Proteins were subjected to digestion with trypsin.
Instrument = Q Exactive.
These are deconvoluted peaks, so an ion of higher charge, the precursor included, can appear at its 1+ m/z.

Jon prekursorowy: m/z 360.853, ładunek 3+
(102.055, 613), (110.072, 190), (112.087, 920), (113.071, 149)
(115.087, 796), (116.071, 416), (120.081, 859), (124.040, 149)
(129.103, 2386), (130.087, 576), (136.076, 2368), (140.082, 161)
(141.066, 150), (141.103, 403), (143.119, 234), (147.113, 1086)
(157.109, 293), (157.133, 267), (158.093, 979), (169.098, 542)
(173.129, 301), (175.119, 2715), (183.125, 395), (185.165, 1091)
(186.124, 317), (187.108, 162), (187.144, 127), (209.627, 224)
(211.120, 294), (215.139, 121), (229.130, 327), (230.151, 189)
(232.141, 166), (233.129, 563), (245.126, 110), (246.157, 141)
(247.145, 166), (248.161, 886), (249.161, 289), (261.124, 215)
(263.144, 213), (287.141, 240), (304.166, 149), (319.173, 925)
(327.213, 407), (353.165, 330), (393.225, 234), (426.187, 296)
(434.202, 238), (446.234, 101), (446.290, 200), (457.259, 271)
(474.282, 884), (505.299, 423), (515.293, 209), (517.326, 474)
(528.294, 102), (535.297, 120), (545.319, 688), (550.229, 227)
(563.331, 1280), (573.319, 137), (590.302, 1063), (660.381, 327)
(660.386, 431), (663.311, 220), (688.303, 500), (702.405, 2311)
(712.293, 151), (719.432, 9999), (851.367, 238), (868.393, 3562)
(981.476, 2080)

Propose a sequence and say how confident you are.
VIYDRDSGR
Assignment confidence: confident, 99%

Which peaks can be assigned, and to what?
112.087 imm. R-17 | 136.076 imm. Y | 157.109 y1-18 | 158.093 y1-17 | 175.119 y1 | 185.165 a2 | 232.141 y2 | 287.141 y5-17^2 | 319.173 y3 | 353.165 y6^2 | 426.187 y7-17^2 | 434.202 y4 | 550.229 int(YDRD) | 590.302 y5 | 688.303 y6-17 | 851.367 y7-17 | 868.393 y7 | 981.476 y8

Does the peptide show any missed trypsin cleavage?
The sequence shows 1: after R5.